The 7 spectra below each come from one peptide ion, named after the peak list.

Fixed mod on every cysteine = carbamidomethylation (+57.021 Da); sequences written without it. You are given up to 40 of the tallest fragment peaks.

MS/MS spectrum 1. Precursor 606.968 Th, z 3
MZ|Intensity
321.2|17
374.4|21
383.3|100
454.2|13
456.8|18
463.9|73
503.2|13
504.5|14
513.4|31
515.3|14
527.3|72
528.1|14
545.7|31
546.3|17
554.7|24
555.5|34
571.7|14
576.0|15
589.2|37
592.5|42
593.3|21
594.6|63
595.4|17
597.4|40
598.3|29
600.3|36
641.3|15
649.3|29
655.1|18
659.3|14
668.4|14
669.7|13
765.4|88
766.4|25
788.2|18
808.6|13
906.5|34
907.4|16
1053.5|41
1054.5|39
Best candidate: KYDLEAWFPASATYR isolated at M+1 (probable, 90%)
Modifications: none
Chemical formula: C86H120N20O24
Calculated mass: 1816.8784 Da
Bonds covered: 6 of 14
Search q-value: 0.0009
Precursor neutral mass: 1817.882 Da (M+1 peak)
Residues the ladder does not order: K1-E5, A6-W7, A12-R15
Fragment annotation: 321.2 -> y2-NH3, 374.4 -> y7-H2O^2, 383.3 -> y7^2, 456.8 -> y8^2, 503.2 -> b4-NH3, 527.3 -> b8^2, 576.0 -> b9^2, 597.4 -> y5, 649.3 -> b5, 655.1 -> b11^2, 668.4 -> y6, 765.4 -> y7, 766.4 -> y7 13C, 906.5 -> b7, 907.4 -> b7 13C, 1053.5 -> b8

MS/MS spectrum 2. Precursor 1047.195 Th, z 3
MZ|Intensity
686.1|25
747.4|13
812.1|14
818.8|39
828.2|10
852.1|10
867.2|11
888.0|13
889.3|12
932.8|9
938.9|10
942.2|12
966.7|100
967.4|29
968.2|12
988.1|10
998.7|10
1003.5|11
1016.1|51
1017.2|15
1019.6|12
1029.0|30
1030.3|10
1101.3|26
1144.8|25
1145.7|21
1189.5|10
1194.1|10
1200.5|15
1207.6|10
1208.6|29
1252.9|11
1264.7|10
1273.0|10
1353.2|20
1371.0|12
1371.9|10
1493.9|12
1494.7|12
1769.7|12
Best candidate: YASICQQSGLVPIVEPEILVDGEHDIEK isolated at M+1 (probable, 90%)
Modifications: only the fixed ones
Chemical formula: C138H220N34O47S
Calculated mass: 3137.5591 Da
Bonds covered: 9 of 27
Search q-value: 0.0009
Precursor neutral mass: 3138.563 Da (M+1 peak)
Residues the ladder does not order: Y1-C5, G9-L10, P12-V14, P16-V20, D21-K28
Fragment annotation: 747.4 -> y13^2, 812.1 -> y14^2, 942.2 -> y8, 966.7 -> y17^2, 967.4 -> a9, 1016.1 -> y18^2, 1101.3 -> y20^2, 1144.8 -> y21^2, 1189.5 -> b11-H2O, 1207.6 -> b11, 1208.6 -> y22^2, 1273.0 -> y23^2, 1493.9 -> y13, 1494.7 -> y13 13C

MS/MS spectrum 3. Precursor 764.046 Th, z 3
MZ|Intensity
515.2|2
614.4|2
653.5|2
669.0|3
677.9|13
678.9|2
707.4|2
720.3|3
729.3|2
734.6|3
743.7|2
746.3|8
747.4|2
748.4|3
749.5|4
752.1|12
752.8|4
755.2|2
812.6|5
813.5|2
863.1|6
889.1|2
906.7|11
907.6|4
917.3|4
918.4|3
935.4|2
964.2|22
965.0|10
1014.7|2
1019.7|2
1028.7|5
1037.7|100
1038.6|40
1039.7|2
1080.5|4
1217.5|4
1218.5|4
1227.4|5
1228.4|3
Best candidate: SQFDSTVGIHPTAAEELVTMR isolated at M+1 (confident, 99%)
Modifications: none
Chemical formula: C98H157N27O34S
Calculated mass: 2288.1107 Da
Bonds covered: 10 of 20
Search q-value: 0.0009
Precursor neutral mass: 2289.116 Da (M+1 peak)
Residues the ladder does not order: S1-Q2, V7-G8, P11-T12, A13-E15, E16-R21
Fragment annotation: 677.9 -> y12^2, 734.6 -> y13^2, 748.4 -> y6, 812.6 -> y15^2, 863.1 -> y16^2, 906.7 -> y17^2, 935.4 -> b9, 964.2 -> y18^2, 1019.7 -> y9, 1037.7 -> y19^2, 1217.5 -> y11, 1218.5 -> y11 13C

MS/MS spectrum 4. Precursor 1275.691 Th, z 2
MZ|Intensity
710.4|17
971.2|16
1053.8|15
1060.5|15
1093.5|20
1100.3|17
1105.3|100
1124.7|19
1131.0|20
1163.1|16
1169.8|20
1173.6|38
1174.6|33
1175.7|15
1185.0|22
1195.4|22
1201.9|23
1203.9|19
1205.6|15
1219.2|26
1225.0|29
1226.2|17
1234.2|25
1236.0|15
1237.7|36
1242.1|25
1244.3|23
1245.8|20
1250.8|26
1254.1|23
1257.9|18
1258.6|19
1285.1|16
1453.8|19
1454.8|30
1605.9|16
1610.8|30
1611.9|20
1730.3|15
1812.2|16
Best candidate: VLQPLSTEAGGPLILNHVSYVADR isolated at M+1 (probable, 90%)
Modifications: none
Chemical formula: C114H185N31O35
Calculated mass: 2548.3649 Da
Bonds covered: 5 of 23
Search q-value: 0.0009
Precursor neutral mass: 2549.367 Da (M+1 peak)
Residues the ladder does not order: V1-Q3, P4-A9, G10-I14, N16-V18, S19-R24
Fragment annotation: 710.4 -> y6, 1060.5 -> y9, 1105.3 -> y21^2, 1173.6 -> y10, 1174.6 -> y10 13C, 1245.8 -> b13-H2O, 1610.8 -> y15, 1611.9 -> y15 13C

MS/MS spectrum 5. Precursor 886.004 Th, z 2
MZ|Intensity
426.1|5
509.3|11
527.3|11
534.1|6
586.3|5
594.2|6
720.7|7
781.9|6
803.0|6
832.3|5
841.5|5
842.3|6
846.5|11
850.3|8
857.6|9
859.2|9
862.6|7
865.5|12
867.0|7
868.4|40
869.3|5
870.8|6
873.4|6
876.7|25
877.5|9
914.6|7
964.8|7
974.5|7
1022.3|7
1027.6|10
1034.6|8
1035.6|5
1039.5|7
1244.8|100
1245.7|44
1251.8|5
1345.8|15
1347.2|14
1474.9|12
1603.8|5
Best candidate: PAEQTPLTALYLAALAK (probable, 90%)
Modifications: none
Chemical formula: C82H135N19O24
Calculated mass: 1769.9927 Da
Bonds covered: 5 of 16
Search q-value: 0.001
Precursor neutral mass: 1769.993 Da
Residues the ladder does not order: P1-Q4, P6-L7, T8-A9, L10-Y11, L12-K17
Fragment annotation: 426.1 -> b4, 509.3 -> b5-H2O, 527.3 -> b5, 586.3 -> y6, 862.6 -> y8, 876.7 -> prec-H2O^2, 1034.6 -> y10, 1035.6 -> y10 13C, 1244.8 -> y12, 1245.7 -> y12 13C, 1345.8 -> y13

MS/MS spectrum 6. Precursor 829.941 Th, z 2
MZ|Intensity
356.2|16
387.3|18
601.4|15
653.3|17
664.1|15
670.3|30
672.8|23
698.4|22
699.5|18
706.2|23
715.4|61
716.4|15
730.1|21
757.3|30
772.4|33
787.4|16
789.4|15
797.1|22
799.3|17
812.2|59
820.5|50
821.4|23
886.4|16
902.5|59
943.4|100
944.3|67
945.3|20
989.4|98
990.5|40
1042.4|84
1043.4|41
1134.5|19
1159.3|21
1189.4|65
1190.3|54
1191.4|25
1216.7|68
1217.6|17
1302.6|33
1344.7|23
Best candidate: SGGIQGGISN[Deamidated]GETIVLR (confident, 99%)
Modifications: deamidation on N10
Chemical formula: C69H119N21O26
Calculated mass: 1657.8635 Da
Bonds covered: 7 of 16
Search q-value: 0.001
Precursor neutral mass: 1657.867 Da
Residues the ladder does not order: S1-I4, G6-I8, G11-E12, T13-I14, V15-R17
Fragment annotation: 387.3 -> y3, 601.4 -> y5, 653.3 -> b8-NH3, 670.3 -> b8, 672.8 -> y13^2, 757.3 -> b9, 787.4 -> y7, 820.5 -> prec-H2O^2, 902.5 -> y8, 989.4 -> y9, 990.5 -> y9 13C, 1159.3 -> b13 or y11, 1216.7 -> y12, 1217.6 -> y12 13C, 1344.7 -> y13

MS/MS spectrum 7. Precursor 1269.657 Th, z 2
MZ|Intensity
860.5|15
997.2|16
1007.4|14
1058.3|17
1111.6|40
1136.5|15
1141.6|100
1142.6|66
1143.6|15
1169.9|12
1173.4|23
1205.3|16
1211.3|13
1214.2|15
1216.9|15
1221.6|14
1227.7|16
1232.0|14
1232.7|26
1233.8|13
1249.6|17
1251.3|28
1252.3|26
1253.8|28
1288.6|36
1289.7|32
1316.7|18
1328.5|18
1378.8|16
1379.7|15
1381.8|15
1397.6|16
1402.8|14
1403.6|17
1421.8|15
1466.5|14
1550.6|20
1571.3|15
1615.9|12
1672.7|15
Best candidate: LYQM[Oxidation]QANGTLLFPAINVNDAVTK isolated at M+1 (probable, 90%)
Modifications: oxidation on M4
Chemical formula: C113H181N29O35S
Calculated mass: 2536.2996 Da
Bonds covered: 6 of 22
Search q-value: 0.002
Precursor neutral mass: 2537.299 Da (M+1 peak)
Residues the ladder does not order: L1-N7, T9-L10, P13-I15, N16-K23
Fragment annotation: 860.5 -> y8, 1136.5 -> b10, 1141.6 -> y11, 1142.6 -> y11 13C, 1232.7 -> b11-NH3, 1233.8 -> b11-NH3 13C, 1249.6 -> b11, 1288.6 -> y12, 1289.7 -> y12 13C, 1615.9 -> y15, 1672.7 -> y16

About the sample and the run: Source organism: Ceratopteris richardii. Digested with trypsin. Acquisition was done on Orbitrap Fusion. Fragment tolerance: 0.5 m/z.